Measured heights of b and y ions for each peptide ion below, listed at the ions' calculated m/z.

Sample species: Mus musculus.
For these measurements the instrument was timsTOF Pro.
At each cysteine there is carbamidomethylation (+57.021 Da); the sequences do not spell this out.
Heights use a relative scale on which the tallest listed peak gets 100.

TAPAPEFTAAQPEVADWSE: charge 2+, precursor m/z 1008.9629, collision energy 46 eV
341.18 59 b(4)
421.17 37 y(3)
438.23 34 b(5)
536.20 17 y(4)
567.28 28 b(6)
607.24 39 y(5)
706.30 39 y(6)
714.35 37 b(7)
815.39 26 b(8)
886.43 49 b(9)
932.40 50 y(8)
957.47 61 b(10)
1060.46 100 y(9)
1085.53 41 b(11)

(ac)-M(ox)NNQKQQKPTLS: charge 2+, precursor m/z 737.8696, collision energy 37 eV
320.18 56 y(3)
417.23 100 y(4)
418.14 93 b(3)
545.33 27 y(5)
546.20 49 b(4)
673.39 30 y(6)
674.29 55 b(5)
801.45 15 y(7)
802.35 16 b(6)
929.54 42 y(8)
930.41 33 b(7)
1057.60 17 y(9)
1058.50 28 b(8)

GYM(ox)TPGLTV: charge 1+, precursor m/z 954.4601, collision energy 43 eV
368.13 9 b(3)
469.18 47 b(4)
486.29 83 y(5)
566.23 26 b(5)
587.34 100 y(6)
623.25 24 b(6)
734.38 30 y(7)
736.33 66 b(7)
837.38 48 b(8)
897.44 5 y(8)

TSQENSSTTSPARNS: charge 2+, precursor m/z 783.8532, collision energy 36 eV
317.15 33 b(3)
376.19 45 y(3)
446.19 42 b(4)
447.23 35 y(4)
544.28 100 y(5)
560.23 44 b(5)
631.32 73 y(6)
647.26 28 b(6)
732.36 38 y(7)
734.30 34 b(7)
833.41 52 y(8)
835.34 19 b(8)
920.44 47 y(9)
936.39 28 b(9)
1007.48 37 y(10)
1023.42 21 b(10)

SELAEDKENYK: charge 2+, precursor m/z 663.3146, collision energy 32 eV
330.17 100 b(3)
401.20 42 b(4)
424.22 96 y(3)
530.25 44 b(5)
553.26 71 y(4)
645.27 54 b(6)
681.36 34 y(5)
773.37 43 b(7)
796.38 10 y(6)
902.41 49 b(8)
925.43 37 y(7)
996.46 48 y(8)

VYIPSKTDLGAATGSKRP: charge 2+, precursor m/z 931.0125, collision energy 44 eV
376.22 56 b(3)
400.27 100 y(3)
473.28 64 b(4)
688.40 28 b(6)
716.40 53 y(7)
789.45 78 b(7)
844.46 73 y(9)
904.48 60 b(8)
957.55 72 y(10)
1017.56 25 b(9)
1072.57 27 y(11)

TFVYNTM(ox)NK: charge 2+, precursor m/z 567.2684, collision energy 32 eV
348.19 14 b(3)
509.24 3 y(4)
511.26 8 b(4)
623.28 22 y(5)
786.35 100 y(6)
885.41 38 y(7)
1032.48 4 y(8)

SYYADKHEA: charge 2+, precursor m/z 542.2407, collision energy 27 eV
356.16 81 y(3)
414.17 36 b(3)
484.25 95 y(4)
485.20 62 b(4)
599.28 28 y(5)
600.23 28 b(5)
670.32 99 y(6)
728.33 14 b(6)
833.38 100 y(7)
865.38 45 b(7)
996.44 71 y(8)

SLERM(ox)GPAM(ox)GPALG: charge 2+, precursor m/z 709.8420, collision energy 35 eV
330.17 100 b(3)
357.21 57 y(4)
414.23 84 y(5)
486.27 33 b(4)
561.27 58 y(6)
632.31 33 y(7)
633.30 42 b(5)
690.32 24 b(6)
729.36 42 y(8)
786.38 47 y(9)
787.38 63 b(7)
858.41 60 b(8)
933.42 10 y(10)
1005.45 44 b(9)
1062.47 47 b(10)
1089.52 96 y(11)

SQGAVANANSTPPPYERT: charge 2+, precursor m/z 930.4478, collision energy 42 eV
344.16 39 b(4)
405.21 21 y(3)
443.22 26 b(5)
514.26 12 b(6)
628.30 16 b(7)
665.33 27 y(5)
699.34 25 b(8)
762.38 56 y(6)
813.38 8 b(9)
859.43 100 y(7)
900.42 29 b(10)
960.48 30 y(8)
1001.46 43 b(11)
1047.51 36 y(9)
1098.52 30 b(12)

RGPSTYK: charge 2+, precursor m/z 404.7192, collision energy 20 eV
310.18 89 y(2)
398.21 55 b(4)
411.22 90 y(3)
498.26 43 y(4)
499.26 97 b(5)
595.31 77 y(5)
652.33 47 y(6)
662.33 100 b(6)

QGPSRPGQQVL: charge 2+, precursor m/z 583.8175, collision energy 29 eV
359.23 99 y(3)
526.27 100 b(5)
623.33 90 b(6)
641.36 62 y(6)
797.46 65 y(7)
808.41 79 b(8)
936.46 68 b(9)
1035.53 87 b(10)
1038.57 26 y(10)